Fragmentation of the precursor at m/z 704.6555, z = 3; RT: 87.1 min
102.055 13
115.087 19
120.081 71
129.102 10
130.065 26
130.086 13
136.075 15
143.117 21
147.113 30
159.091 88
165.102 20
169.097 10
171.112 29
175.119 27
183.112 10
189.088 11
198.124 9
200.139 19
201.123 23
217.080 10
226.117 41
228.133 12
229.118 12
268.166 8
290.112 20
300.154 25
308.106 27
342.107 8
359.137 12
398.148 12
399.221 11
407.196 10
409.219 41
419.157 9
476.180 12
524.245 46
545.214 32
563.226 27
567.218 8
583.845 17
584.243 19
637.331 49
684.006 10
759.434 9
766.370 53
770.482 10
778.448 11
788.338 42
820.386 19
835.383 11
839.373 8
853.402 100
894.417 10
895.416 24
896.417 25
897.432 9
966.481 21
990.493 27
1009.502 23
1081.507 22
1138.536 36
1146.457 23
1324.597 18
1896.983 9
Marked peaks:
- imm. E, 102.055
- imm. F, 120.081
- imm. Y, 136.075
- imm. W, 159.091
- y1, 175.119
- int LS-H2O, 183.112
- int SE-CO, 189.088
- int PQ-CO, 198.124
- int LS, 201.123
- int SE, 217.080
- int PQ, 226.117
- int DL, 229.118
- int IDA, 300.154
- b2, 308.106
- int WGD, 359.137
- y3, 409.219
- y4, 524.245
- b5-H2O, 545.214
- b5, 563.226
- int PQWGD, 584.243
- y5, 637.331
- y6, 766.370
- b7, 788.338
- y7-H2O, 835.383
- y7, 853.402
- y16-NH3(2+), 894.417
- y8, 966.481
- y9, 1081.507
- y10, 1138.536
- b10, 1146.457
Ranked matches:
1) FC(cam)GPTPQWGDLSEIDAYR - firm
Modified residues: carbamidomethylation on C2; Theoretical neutral mass: 2110.9418 Da; Matched intensity: 64%; Bond coverage: 12 of 17; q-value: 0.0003; Residues whose order the peaks leave open: F1-C2, G3-T5, P6-Q7, A16-Y17

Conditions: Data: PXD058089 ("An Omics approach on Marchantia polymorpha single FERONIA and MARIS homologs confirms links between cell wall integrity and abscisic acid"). The origin of the sample is Marchantia polymorpha. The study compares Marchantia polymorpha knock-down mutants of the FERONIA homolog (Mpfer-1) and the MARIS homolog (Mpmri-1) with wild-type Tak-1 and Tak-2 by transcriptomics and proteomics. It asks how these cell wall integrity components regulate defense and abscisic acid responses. Experimental condition: run type: fraction series; material: thallus with rhizoids; pooled conditions: Tak-1, Tak-2, Mpfer-1, Mpmri-1; extract: strong cation exchange fractionation; fraction: SCX fraction 6. Enzymatic digestion was performed using trypsin. Acquisition: HCD on Q Exactive Plus.